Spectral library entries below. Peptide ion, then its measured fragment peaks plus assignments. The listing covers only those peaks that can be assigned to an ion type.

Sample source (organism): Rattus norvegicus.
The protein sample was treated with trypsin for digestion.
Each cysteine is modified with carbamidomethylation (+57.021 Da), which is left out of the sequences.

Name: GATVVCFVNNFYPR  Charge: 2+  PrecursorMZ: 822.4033
101.07	21	a2
120.08	49	immonium F
129.07	18	b2
133.04	17	immonium C(cam)
136.08	21	immonium Y
171.15	11	internal VV-CO
173.13	30	internal TV-CO
175.12	37	y1
183.11	15	internal TV-H2O
199.14	11	internal VV
201.12	16	internal TV
212.10	100	b3-H2O
230.11	64	b3
255.15	29	y2-NH3
260.11	17	internal VC
272.17	59	y2
280.11	17	internal CF-CO
308.11	13	internal CF
311.17	53	b4-H2O
329.18	25	b4
376.16	13	internal NNF
407.18	16	internal VCF
435.23	18	y3
696.35	13	y5
810.39	31	y6
909.46	26	y7
1056.53	37	y8
1216.56	75	y9
1315.63	54	y10
Certainty: 99%